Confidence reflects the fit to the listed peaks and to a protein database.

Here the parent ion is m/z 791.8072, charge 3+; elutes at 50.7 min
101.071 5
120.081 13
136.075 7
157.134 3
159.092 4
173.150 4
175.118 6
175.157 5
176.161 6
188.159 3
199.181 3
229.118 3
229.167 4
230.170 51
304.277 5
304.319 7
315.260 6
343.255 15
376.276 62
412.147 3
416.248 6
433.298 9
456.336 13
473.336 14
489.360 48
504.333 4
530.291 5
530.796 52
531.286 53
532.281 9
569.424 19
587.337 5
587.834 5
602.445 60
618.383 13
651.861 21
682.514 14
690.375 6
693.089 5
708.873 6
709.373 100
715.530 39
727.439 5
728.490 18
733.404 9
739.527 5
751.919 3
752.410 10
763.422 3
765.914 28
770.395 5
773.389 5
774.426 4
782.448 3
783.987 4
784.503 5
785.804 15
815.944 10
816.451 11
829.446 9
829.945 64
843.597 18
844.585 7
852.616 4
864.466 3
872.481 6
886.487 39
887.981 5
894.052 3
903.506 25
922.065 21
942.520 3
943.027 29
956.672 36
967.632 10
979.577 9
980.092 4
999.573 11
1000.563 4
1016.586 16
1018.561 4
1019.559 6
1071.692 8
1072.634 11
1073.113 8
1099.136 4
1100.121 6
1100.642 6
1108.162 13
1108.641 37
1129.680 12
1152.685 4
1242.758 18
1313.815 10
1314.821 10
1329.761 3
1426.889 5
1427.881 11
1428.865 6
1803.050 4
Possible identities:
1) [TMT6plex]-WDGK[TMT6plex]DLEDLQILIK[TMT6plex]: 99%
Elemental formula: C101[13C]12H184N21[15N]3O30 | Calculated mass: 2372.3924 Da | Precursor mass error: +3.1 ppm | Backbone bonds with an ion: 12 of 13 | Protein match: Aconitate hydratase, mitochondrial (Aco2, Q9ER34) | Location: 574-587 | Organism: Rattus norvegicus | Residues whose order the peaks leave open: G3-K4
Ion assignments: 709.373 -> b8 2+ | 829.945 -> b10 2+ | 376.276 -> y1 | 602.445 -> y3 | 530.796 -> b5 2+ | 230.170 -> intact tag | 489.360 -> y2 | 715.530 -> y4 | 886.487 -> b11 2+ | 956.672 -> y6 | 943.027 -> b12 2+ | 765.914 -> b9 2+ | 922.065 -> y12 2+ | 651.861 -> b7 2+ | 843.597 -> y5 | 785.804 -> parent-H2O 3+ | 999.573 -> b13 2+ | 1314.821 -> y9 iso1 | 1313.815 -> y9 | 979.577 -> y13 2+ | 1071.692 -> y7 | 416.248 -> b1 | 1428.865 -> y10 | 587.834 -> b6 2+ iso1 | 587.337 -> b6 2+ | 101.071 -> imm. Q | 159.092 -> imm. W | 229.118 -> internal DL

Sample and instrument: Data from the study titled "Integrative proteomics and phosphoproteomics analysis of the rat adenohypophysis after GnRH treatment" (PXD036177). The sample originates from Rattus norvegicus. Recorded for this sample: material: adenohypophysis; multiplexed conditions: negative control and GnRH (gonadorelin) treated. Proteolytic enzyme: trypsin. Acquisition: HCD on Q Exactive HF.